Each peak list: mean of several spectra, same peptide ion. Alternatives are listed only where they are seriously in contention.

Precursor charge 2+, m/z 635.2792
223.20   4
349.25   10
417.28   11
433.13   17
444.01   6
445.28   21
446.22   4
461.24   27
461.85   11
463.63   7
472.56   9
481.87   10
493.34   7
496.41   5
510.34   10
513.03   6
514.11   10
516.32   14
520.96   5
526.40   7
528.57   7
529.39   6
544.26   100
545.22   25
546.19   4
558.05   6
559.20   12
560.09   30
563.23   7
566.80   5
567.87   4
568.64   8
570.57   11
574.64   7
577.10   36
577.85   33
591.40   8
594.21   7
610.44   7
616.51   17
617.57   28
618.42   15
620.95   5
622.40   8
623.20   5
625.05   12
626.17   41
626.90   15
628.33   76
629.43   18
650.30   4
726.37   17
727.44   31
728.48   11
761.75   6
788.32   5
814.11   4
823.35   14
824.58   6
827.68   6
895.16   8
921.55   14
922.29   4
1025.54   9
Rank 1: SYGHVPSIS(+79.97)DK (90%) or SYGHVPS(+79.97)ISDK (5%)
Localization is not certain.
Modifications: phosphorylation on S9; Explained intensity: 45%
Fragment assignments under the best match: a2 (223.20); a4 (417.28); b4 (445.28); b4 iso1 (446.22); y8^2 (481.87); y9^2 (510.34); a5 (516.32); b5-H2O (526.40); b5 (544.26); b5 iso1 (545.22); prec-H2O^2 (626.17); y6-H3PO4 (628.33); y6 (726.37); y7-H3PO4 (727.44); b8-H2O (823.35); y9-H3PO4 (921.55); b10-H3PO4 (1025.54)

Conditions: The sample under study is from Plasmodium falciparum. The experiment used CID for fragmentation. Low-resolution MS/MS; allow 0.5 m/z on fragment masses.